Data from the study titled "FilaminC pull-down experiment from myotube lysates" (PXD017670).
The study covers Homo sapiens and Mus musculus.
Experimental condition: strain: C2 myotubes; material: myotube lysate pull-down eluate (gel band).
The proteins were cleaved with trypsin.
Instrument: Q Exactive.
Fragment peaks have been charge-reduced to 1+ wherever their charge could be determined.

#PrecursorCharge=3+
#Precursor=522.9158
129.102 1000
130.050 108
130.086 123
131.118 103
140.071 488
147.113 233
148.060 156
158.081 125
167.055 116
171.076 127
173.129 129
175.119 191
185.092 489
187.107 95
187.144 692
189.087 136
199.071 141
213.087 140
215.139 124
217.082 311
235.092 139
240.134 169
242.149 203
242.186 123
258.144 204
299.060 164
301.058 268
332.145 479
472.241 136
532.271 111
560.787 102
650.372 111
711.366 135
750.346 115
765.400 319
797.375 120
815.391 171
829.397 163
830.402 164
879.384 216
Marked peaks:
147.113 y(1)+
532.271 y(4)+
750.346 y(6)+
879.384 y(7)+
560.787 y(9)++
129.102 y(1)-H2O+
130.086 y(1)-NH3+
258.144 y(2)-NH3+
815.391 y(7)-CH4SO+
213.087 b(2)-H2O+
First choice: ETSELKEAM[Oxidation]EQQK - 90%
Formula: C63H107N17O27S | Calculated monoisotopic mass: 1565.7243 Da | Precursor error: +0.8 ppm | Share of listed intensity explained: 28% | Cleavages seen: 5 of 12 | Protein: Ribosome-binding protein 1 (Rrbp1, Q99PL5) | Protein positions: 1202-1214 | Organism: Mus musculus | Neutral mass: 1565.726 Da | Order taken from the database: E1-E4, L5-K6, A8-M9, E10-Q12